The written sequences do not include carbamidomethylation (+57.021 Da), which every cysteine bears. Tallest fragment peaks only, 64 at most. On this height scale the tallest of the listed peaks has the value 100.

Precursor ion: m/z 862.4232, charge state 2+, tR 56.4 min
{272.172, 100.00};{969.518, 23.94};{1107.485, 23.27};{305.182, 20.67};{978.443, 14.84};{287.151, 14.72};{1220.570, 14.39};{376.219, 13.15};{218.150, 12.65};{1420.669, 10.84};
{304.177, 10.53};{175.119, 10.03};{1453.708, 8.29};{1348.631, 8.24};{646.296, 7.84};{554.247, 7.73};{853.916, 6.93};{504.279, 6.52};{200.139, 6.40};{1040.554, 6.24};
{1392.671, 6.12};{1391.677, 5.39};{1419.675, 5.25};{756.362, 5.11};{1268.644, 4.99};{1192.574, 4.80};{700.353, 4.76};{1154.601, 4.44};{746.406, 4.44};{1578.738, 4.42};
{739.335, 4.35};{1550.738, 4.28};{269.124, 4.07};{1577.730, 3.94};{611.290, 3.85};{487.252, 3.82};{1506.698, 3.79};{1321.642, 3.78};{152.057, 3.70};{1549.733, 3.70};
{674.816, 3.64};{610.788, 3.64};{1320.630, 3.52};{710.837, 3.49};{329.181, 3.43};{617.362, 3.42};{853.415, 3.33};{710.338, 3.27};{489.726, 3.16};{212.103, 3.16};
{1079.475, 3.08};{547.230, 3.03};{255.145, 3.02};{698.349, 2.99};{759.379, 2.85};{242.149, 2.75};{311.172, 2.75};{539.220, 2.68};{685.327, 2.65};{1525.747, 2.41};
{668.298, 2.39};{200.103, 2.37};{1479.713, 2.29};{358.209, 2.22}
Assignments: y2+ +AK 218.150; y3+ +S 305.182; y4+ +A 376.219; y5+ +Q 504.279; y6+ +I 617.362; y7+ +E 746.406; y13+ 1420.669; y13++ 710.837; b2+ +FR 304.177; b6+ 700.353; b8+ +YD 978.443; b8++ 489.726; b9+ +E 1107.485; b9++ 554.247; b10+ +I 1220.570; b10++ 610.788; b11+ +Q 1348.631; b11++ 674.816; b12+ +A 1419.675; b12++ 710.338; b13+ +S 1506.698; b14+ +A 1577.730; y4-H2O+ 358.209; y5-NH3+ 487.252; b2-NH3+ 287.151; a10+ 1192.574; a11+ 1320.630; a12+ 1391.677; a14+ 1549.733; prec-H2O++ 853.415; prec-NH3++ 853.916; int. QA 200.103; int. PN 212.103; int. IQ 242.149; int. PNG 269.124; b10++ 13C 611.290; a11+ 13C 1321.642; a12+ 13C 1392.671; a14+ 13C 1550.738; b14+ 13C 1578.738
Matches:
  FRPNGQYDEIQASAK 99%
Mods: none
Intensity explained: 55%
Backbone bonds with an ion: 9 of 14
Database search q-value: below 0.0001
Protein: NADH ubiquinone oxidoreductase, putative (SPO3772, Q5LLZ2)
Position in protein: 309-323
Taxon: Ruegeria pomeroyi
Likely also present: AKEQNNAPLIVCDPR [z=2] - y1+ 175.119; b2+ 200.139; y2+ 272.172; b3+ 329.181; y4+ 547.230; y5+ 646.296; b6+ 685.327; b7+ 756.362; y6+ 759.379; y8+ 969.518; y9+ 1040.554; y10+ 1154.601; y11+ 1268.644; b13+ 1453.708; y13+ 1525.747

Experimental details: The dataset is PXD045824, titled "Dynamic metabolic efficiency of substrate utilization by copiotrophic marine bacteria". Species listed for the study: Alteromonas macleodii and Ruegeria pomeroyi DSS-3. The enzyme used for digestion was trypsin. Acquisition instrument: Orbitrap Fusion.